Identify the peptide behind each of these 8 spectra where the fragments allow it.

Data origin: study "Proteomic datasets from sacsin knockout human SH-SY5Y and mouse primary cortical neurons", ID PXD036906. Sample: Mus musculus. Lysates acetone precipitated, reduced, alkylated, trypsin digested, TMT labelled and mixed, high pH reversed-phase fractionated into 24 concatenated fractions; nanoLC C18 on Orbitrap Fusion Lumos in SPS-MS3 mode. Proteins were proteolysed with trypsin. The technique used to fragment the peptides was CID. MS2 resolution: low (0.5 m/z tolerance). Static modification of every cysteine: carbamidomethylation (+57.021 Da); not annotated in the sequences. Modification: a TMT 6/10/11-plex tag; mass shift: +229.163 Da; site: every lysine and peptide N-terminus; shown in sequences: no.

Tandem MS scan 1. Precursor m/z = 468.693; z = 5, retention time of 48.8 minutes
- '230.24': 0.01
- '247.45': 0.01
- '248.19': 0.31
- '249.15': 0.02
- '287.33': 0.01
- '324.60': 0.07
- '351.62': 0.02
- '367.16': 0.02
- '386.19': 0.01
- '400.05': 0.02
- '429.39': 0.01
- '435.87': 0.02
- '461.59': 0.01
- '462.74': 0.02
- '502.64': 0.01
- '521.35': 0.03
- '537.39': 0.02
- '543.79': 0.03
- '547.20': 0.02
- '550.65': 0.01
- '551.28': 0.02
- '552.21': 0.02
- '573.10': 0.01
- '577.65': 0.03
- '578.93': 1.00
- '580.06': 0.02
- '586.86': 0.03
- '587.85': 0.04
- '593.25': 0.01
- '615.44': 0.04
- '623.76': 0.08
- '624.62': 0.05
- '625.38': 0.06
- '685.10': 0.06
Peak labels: [(543.79, "y(5)++"), (521.35, "b(7)++"), (685.10, "b(10)++ +LVD")]
Proposed peptides: {"RNSDLLLLVDTHKK": "90%"}
Chemical formula: C96[13C]12H186N25[15N]3O28
Species: Mus musculus
Stretches of unproven order: R1-L7, L8-V9, T11-K14

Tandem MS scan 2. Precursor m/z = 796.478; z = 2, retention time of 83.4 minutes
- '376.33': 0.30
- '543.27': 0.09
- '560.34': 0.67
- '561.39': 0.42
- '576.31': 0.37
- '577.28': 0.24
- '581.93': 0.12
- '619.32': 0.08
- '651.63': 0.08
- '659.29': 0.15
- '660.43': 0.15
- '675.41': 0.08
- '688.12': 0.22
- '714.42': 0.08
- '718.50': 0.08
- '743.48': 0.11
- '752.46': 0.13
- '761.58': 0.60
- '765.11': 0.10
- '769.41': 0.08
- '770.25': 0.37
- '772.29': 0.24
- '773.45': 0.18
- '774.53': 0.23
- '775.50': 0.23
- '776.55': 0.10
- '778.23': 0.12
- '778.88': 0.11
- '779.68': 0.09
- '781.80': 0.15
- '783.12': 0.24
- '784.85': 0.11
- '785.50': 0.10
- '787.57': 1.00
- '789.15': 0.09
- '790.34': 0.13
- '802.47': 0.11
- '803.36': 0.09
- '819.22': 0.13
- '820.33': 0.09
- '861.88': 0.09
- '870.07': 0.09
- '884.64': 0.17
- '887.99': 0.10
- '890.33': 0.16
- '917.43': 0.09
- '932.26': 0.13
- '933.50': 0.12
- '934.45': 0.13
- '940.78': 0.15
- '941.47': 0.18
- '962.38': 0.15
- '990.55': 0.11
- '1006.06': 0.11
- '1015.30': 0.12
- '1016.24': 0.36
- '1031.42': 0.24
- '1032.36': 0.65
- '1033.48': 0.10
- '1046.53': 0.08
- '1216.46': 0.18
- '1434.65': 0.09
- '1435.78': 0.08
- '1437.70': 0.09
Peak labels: [(376.33, "y(1)+ +K"), (819.22, "b(5)+"), (1046.53, "b(7)+ +LN"), (1216.46, "b(9)+ +GI"), (787.57, "prec-H2O++")]
Proposed peptides: {"LM[Oxidation]SEILNGIK": "70%"}

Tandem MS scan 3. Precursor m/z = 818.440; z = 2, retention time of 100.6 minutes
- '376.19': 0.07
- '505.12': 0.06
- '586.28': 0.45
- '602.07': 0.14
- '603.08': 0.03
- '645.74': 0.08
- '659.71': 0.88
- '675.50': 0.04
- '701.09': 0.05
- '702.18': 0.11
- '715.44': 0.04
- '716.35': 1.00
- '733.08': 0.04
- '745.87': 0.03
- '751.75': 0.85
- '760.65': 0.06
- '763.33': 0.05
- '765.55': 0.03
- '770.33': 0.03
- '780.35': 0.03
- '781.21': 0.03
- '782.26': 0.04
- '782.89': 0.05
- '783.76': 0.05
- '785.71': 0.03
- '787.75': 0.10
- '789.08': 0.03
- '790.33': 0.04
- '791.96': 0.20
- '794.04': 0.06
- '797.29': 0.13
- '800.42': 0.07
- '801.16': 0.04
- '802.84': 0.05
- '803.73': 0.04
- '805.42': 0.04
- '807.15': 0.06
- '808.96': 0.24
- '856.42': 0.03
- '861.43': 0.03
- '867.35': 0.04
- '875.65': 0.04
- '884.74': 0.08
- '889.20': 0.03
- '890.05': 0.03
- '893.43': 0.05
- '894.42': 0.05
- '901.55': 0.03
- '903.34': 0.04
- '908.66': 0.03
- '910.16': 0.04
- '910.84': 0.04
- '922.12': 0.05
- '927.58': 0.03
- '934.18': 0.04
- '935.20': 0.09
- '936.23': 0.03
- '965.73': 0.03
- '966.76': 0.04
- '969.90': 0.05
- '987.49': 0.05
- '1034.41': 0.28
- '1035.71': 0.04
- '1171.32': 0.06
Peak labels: [(935.20, "y(8)+"), (505.12, "b(3)+ +GAF"), (1171.32, "b(9)+"), (586.28, "b(9)++"), (659.71, "b(10)++ +F"), (716.35, "b(11)++ +I"), (751.75, "b(12)++ +A"), (770.33, "b(6)-H2O+"), (602.07, "y(5)+ or b(4)+"), (1034.41, "b(8)+ or y(9)+"), (808.96, "prec-H2O++"), (936.23, "y(8)+ 13C")]
Proposed peptides: {"GAFPVSFVHFIAD": "98%"}
Chemical formula: C77[13C]4H115N16[15N]O19
Species: Mus musculus
Stretches of unproven order: G1-F3, P4-V5, S6-H9

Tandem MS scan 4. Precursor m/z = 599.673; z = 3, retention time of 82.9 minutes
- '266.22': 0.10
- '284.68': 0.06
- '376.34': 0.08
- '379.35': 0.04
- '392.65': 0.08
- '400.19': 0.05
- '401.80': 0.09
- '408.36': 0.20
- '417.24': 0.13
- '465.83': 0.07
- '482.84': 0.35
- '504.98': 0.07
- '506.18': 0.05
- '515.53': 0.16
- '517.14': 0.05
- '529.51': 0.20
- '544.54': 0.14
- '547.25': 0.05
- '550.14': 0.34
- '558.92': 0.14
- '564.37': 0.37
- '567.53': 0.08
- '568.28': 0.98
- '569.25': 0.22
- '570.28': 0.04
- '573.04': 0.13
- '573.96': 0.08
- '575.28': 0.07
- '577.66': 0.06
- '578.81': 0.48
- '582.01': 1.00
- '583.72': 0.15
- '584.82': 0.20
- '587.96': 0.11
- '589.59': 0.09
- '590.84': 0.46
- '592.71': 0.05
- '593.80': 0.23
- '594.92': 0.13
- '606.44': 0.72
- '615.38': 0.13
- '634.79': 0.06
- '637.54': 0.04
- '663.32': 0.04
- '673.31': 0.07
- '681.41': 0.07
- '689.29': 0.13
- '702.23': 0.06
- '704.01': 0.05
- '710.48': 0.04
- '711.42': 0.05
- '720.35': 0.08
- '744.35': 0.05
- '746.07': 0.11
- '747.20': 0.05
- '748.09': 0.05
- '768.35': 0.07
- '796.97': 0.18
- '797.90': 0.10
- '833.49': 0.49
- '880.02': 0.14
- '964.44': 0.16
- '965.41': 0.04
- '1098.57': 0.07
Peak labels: [(400.19, "y(3)+ +PQR"), (568.28, "y(5)+ +PA"), (284.68, "y(5)++"), (681.41, "y(6)+ +I"), (768.35, "y(7)+ +S"), (964.44, "y(9)+ +PV"), (482.84, "y(9)++"), (720.35, "b(6)+"), (833.49, "b(7)+ +L"), (465.83, "b(8)++ +P"), (515.53, "b(9)++ +V"), (558.92, "b(10)++ +S"), (663.32, "y(6)-H2O+"), (1098.57, "b(10)-H2O+"), (606.44, "b(11)-H2O++"), (417.24, "a(3)+ or b(7)++"), (550.14, "y(5)-H2O+ or b(10)-H2O++"), (615.38, "b(11)++ or b(5)-H2O+"), (593.80, "prec-H2O+++"), (569.25, "y(5)+ 13C"), (965.41, "y(9)+ 13C")]
Proposed peptides: {"ASGSTSLPVSIPAPQR": "90%"}
Chemical formula: C75[13C]4H134N21[15N]O25
Species: Mus musculus
Stretches of unproven order: A1-S6, P12-A13, P14-R16

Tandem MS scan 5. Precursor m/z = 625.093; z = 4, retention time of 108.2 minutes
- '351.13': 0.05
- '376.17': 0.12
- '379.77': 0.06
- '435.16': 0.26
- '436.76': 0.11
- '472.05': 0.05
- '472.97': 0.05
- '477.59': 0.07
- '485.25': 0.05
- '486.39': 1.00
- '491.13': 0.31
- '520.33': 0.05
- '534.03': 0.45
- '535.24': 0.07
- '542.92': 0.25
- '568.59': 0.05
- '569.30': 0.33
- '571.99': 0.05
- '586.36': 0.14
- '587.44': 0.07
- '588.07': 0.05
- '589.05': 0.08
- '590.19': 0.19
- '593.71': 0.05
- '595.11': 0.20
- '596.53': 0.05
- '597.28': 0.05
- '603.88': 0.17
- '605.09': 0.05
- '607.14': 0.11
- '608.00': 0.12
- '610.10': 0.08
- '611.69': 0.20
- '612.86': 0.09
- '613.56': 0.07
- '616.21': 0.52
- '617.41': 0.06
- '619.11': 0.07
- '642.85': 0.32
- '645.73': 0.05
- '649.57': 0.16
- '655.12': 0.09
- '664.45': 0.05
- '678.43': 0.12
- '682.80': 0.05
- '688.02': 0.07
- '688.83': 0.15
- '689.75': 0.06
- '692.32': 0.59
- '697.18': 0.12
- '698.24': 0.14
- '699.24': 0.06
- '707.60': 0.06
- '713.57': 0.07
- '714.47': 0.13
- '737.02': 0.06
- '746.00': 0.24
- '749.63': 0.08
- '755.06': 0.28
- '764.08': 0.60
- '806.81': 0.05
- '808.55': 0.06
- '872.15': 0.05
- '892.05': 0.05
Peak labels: [(435.16, "y(3)+ +PYR"), (534.03, "y(4)+ +V"), (697.18, "y(5)+ +Y"), (764.08, "y(14)++"), (588.07, "b(4)+"), (486.39, "b(8)++"), (678.43, "b(12)++")]
Proposed peptides: {"SLSALGNVISALAEGSTYVPYR": "90%"}
Chemical formula: C109[13C]4H182N27[15N]O35
Species: Mus musculus
Stretches of unproven order: S1-A4, L5-V8, I9-L12, A13-T17, P20-R22

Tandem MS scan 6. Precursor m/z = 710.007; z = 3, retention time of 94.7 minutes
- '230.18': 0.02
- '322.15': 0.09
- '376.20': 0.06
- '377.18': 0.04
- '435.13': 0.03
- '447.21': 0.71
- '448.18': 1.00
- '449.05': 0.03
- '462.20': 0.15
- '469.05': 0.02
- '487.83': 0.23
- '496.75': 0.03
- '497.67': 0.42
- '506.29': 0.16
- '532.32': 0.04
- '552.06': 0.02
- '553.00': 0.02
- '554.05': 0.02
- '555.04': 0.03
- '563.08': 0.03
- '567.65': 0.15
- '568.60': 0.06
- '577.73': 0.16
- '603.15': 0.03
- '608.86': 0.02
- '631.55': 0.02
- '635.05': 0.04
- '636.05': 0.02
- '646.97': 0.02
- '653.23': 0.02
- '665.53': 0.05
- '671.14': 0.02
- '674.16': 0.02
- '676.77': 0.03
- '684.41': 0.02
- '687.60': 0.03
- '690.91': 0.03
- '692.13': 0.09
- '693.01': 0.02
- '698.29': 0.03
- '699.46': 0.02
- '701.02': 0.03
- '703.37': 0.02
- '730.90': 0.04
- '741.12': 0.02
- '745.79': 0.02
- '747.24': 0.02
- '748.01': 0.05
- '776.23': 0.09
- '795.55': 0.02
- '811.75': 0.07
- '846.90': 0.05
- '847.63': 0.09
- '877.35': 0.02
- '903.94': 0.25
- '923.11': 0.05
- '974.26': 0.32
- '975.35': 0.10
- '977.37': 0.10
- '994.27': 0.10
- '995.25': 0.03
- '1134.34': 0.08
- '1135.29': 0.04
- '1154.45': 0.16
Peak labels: [(322.15, "y(2)+ +FR"), (435.13, "y(3)+ +L"), (506.29, "y(4)+ +A"), (635.05, "y(5)+ +E"), (974.26, "y(8)+ +PEL"), (487.83, "y(8)++"), (1134.34, "y(9)+ +C"), (567.65, "y(9)++"), (603.15, "y(10)++ +A"), (676.77, "y(11)++ +F"), (776.23, "b(5)+"), (923.11, "b(6)+ +F"), (462.20, "b(6)++"), (994.27, "b(7)+ +A"), (497.67, "b(7)++"), (1154.45, "b(8)+ +C"), (577.73, "b(8)++"), (690.91, "b(10)++ +PE"), (747.24, "b(11)++ +L"), (811.75, "b(12)++ +E"), (847.63, "b(13)++ +A"), (903.94, "b(14)++ +L"), (977.37, "b(15)++ +F"), (636.05, "y(5)+ 13C"), (975.35, "y(8)+ 13C"), (995.25, "b(7)+ 13C"), (1135.29, "y(9)+ 13C")]
Proposed peptides: {"ACGEEFACPELEALFR": "99%"}
Chemical formula: C90[13C]4H143N22[15N]O29S2
Species: Mus musculus
Stretches of unproven order: A1-E5, P9-E10

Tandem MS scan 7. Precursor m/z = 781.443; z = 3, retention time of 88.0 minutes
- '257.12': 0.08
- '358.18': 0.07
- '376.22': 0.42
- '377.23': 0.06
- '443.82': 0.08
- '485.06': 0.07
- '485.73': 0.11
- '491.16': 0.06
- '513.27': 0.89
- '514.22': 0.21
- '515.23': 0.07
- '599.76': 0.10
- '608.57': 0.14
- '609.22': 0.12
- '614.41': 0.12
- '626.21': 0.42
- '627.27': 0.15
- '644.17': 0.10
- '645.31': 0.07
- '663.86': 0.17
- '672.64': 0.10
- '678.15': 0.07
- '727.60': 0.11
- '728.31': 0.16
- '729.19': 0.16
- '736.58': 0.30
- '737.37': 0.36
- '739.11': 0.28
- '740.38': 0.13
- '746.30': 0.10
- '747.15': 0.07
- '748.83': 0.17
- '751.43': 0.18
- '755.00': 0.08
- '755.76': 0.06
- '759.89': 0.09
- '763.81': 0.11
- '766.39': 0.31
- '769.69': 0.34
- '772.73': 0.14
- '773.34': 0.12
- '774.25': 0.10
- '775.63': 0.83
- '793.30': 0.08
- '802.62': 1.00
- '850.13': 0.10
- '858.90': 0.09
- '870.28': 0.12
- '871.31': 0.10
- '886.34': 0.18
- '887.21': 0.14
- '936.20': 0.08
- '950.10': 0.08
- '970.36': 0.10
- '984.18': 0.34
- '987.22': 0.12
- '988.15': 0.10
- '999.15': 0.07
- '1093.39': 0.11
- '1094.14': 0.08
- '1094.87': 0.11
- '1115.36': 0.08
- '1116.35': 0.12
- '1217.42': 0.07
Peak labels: [(376.22, "y(1)+ +K"), (513.27, "y(2)+ +H"), (257.12, "y(2)++"), (626.21, "y(3)+ +L"), (739.11, "y(4)+ +L"), (870.28, "y(5)+ +M"), (614.41, "y(8)++ +TQQ"), (678.15, "y(9)++ +Q"), (729.19, "y(10)++ +T"), (950.10, "y(14)++"), (644.17, "b(4)+"), (773.34, "b(5)+ +E"), (886.34, "b(6)+ +L"), (987.22, "b(7)+ +T"), (1115.36, "b(8)+ +Q"), (608.57, "b(9)++ +T"), (672.64, "b(10)++ +Q"), (737.37, "b(11)++ +Q"), (802.62, "b(12)++ +M"), (858.90, "b(13)++ +L"), (984.18, "b(15)++ +LH"), (358.18, "y(1)-H2O+"), (599.76, "b(9)-H2O++"), (663.86, "b(10)-H2O++"), (793.30, "b(12)-H2O++"), (850.13, "y(12)++ or b(13)-H2O++"), (775.63, "prec-H2O+++"), (377.23, "y(1)+ 13C"), (514.22, "y(2)+ 13C"), (627.27, "y(3)+ 13C")]
Proposed peptides: {"TLAEELTQTQQMLLHK": "99%"}
Chemical formula: C97[13C]8H178N24[15N]2O31S
Species: Mus musculus
Stretches of unproven order: T1-L2, A3-E4

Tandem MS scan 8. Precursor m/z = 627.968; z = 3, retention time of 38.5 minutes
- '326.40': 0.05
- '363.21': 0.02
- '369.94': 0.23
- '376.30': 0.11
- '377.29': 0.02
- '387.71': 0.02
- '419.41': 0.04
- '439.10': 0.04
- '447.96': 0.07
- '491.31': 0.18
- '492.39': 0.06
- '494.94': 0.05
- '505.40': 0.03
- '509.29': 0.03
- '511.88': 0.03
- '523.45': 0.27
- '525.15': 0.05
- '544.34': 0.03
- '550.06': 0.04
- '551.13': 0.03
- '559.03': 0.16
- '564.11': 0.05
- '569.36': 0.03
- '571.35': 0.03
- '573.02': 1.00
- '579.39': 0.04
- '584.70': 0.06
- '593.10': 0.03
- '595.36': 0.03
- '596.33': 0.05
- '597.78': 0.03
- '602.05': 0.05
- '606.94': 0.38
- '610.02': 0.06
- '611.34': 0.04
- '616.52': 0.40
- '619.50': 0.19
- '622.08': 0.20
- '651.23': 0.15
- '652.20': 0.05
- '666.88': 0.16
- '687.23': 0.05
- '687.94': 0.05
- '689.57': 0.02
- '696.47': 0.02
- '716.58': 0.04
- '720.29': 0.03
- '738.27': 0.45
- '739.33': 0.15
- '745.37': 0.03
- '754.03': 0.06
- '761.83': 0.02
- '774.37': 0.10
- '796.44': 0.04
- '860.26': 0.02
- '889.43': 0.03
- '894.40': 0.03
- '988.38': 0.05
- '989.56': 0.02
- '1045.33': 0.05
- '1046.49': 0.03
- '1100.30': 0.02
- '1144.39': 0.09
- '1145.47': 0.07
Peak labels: [(376.30, "y(1)+ +K"), (491.31, "y(2)+ +D"), (651.23, "y(3)+ +C"), (738.27, "y(4)+ +S"), (369.94, "y(4)++"), (894.40, "y(6)+ +GV"), (511.88, "y(7)++ +Q"), (569.36, "y(8)++ +D"), (860.26, "b(5)+"), (988.38, "b(6)+ +Q"), (1045.33, "b(7)+ +G"), (523.45, "b(7)++"), (1144.39, "b(8)+ +V"), (573.02, "b(8)++"), (616.52, "b(9)++ +S"), (720.29, "y(4)-H2O+"), (622.08, "prec-H2O+++"), (377.29, "y(1)+ 13C"), (492.39, "y(2)+ 13C"), (652.20, "y(3)+ 13C"), (739.33, "y(4)+ 13C"), (989.56, "b(6)+ 13C"), (1046.49, "b(7)+ 13C"), (1145.47, "b(8)+ 13C")]
Proposed peptides: {"EEEQDQGVSCDK": "99%"}
Chemical formula: C70[13C]8H126N18[15N]2O31S
Species: Mus musculus
Stretches of unproven order: E1-Q4